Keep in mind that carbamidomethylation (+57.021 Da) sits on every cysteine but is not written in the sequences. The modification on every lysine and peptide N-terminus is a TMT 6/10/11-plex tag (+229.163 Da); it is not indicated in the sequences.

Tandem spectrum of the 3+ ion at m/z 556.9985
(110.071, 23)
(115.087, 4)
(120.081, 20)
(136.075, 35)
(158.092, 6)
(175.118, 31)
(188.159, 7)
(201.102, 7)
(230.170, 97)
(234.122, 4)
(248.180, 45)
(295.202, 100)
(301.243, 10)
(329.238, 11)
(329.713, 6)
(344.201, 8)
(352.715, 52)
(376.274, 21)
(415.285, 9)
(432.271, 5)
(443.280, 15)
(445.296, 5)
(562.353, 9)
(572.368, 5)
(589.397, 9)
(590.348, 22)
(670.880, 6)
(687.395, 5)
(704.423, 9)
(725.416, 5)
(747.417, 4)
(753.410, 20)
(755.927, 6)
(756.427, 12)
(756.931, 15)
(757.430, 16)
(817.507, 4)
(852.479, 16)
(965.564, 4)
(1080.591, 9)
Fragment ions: y1 = 175.118 | y3 = 589.397 | y3 2+ = 295.202 | y4 = 704.423 | y4 2+ = 352.715 | y5 = 817.507 | y9 2+ = 670.880 | b1 = 329.238 | b2 = 443.280 | b3 = 590.348 | b4 = 753.410 | b5 = 852.479 | b6 = 965.564 | b7 = 1080.591 | y1-NH3 = 158.092 | y3-NH3 = 572.368 | y4-NH3 = 687.395 | y4-NH3 2+ = 344.201 | a1 = 301.243 | a2 = 415.285 | a3 = 562.353 | a4 = 725.416 | Imm-F = 120.081 | Imm-Y = 136.075 | whole tag = 230.170
Call: VNFYVIN[Deamidated]GKR
Chance of being right: 99%
Runners-up: nothing close
Cleavages seen: 8 of 9; Protein's organism: Mus musculus; Neutral mass: 1667.974 Da

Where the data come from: Source organism: Mus musculus. Peptides were generated by digestion with trypsin. Instrument: Q Exactive Plus; fragmentation: HCD.